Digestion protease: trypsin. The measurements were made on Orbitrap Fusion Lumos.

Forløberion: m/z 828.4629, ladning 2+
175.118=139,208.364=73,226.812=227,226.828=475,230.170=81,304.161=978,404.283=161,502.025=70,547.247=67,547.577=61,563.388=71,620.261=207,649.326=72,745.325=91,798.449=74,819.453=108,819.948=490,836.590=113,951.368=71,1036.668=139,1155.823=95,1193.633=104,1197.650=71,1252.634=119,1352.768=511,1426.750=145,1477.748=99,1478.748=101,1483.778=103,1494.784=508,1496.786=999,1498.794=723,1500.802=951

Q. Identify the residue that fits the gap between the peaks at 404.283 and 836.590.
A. Measured gap 432.307 versus residue mass 432.302: a match to lysine (K) with a TMTpro tag.

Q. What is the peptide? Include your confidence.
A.
1. [TMTpro]-VK[TMTpro]AEGGSDER, secure

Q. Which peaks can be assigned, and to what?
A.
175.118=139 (y1),208.364=73 (unknown),226.812=227 (unknown),226.828=475 (unknown),230.170=81 (unknown),304.161=978 (y2),404.283=161 (b1),502.025=70 (unknown),547.247=67 (unknown),547.577=61 (unknown),563.388=71 (unknown),620.261=207 (y6),649.326=72 (unknown),745.325=91 (unknown),798.449=74 (unknown),819.453=108 (prec-H2O++),819.948=490 (prec-NH3++),836.590=113 (b2),951.368=71 (unknown),1036.668=139 (b4),1155.823=95 (unknown),1193.633=104 (unknown),1197.650=71 (unknown),1252.634=119 (y9),1352.768=511 (b8),1426.750=145 (unknown),1477.748=99 (unknown),1478.748=101 (unknown),1483.778=103 (unknown),1494.784=508 (unknown),1496.786=999 (unknown),1498.794=723 (unknown),1500.802=951 (unknown)

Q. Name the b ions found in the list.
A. b1, b2, b4 and b8.

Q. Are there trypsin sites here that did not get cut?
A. No cut occurred after K2, so the count is 1.